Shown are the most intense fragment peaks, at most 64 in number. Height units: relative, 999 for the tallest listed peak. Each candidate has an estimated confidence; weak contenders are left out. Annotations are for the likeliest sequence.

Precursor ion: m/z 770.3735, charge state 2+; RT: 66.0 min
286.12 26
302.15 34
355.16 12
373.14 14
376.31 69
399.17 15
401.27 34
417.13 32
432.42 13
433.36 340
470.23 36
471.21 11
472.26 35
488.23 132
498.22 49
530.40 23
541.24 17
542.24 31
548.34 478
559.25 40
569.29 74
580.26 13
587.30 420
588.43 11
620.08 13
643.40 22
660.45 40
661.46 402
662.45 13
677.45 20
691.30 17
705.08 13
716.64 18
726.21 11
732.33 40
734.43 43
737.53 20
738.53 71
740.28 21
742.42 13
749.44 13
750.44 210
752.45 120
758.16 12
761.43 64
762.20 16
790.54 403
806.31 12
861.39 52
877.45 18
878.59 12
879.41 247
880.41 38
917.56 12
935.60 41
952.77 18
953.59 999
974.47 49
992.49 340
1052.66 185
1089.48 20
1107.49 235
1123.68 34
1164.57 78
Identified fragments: y_1 +K[TMT6plex] (376.31); y_2 +G (433.36); y_3 +D (548.34); y_4 +L (661.46); y_5 +E (790.54); y_6 +Y (953.59); y_7 +V (1052.66); y_8 +A (1123.68); y_10^2 +DD (677.45); b_3 +DAD (302.15); b_4 +D (417.13); b_5 +A (488.23); b_6 +V (587.30); b_7 +Y (750.44); b_8 +E (879.41); b_9 +L (992.49); b_10 +D (1107.49); b_11 +G (1164.57); y_3-18 (530.40); y_4-18 (643.40); y_6-18 (935.60); b_5-18 (470.23); b_6-18 (569.29); b_7-18 (732.33); b_8-18 (861.39); b_9-18 (974.47); a_6 (559.25); p-18^2 (761.43); b_5-18+i (471.21); b_6+i (588.43); y_4+i (662.45); b_8+i (880.41)
Best candidate: DADDAVYELDGK[TMT6plex]
P(correct): 99%
Formula: C63[13C]4H103N14[15N]O26; Source protein: Serine/arginine-rich splicing factor 5 (SRSF5, Q13243); Protein positions: 49-60; Protein's organism: Homo sapiens; Precursor neutral mass: 1538.732 Da

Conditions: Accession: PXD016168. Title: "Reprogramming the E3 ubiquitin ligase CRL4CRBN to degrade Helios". Sample organism: Homo sapiens. Experimental condition: run type: fraction series; strain: Jurkat; material: cells; health: T-cell acute lymphoblastic leukemia cell line; time: 4 hours; tmt channels: vehicle (DMSO) x3, ALV1 1 µM, ALV2 1 µM; fraction: 23. Digested with trypsin. Spectra from Orbitrap Fusion Lumos, fragmentation method CID. Expect fragment mass errors of up to 0.5 m/z.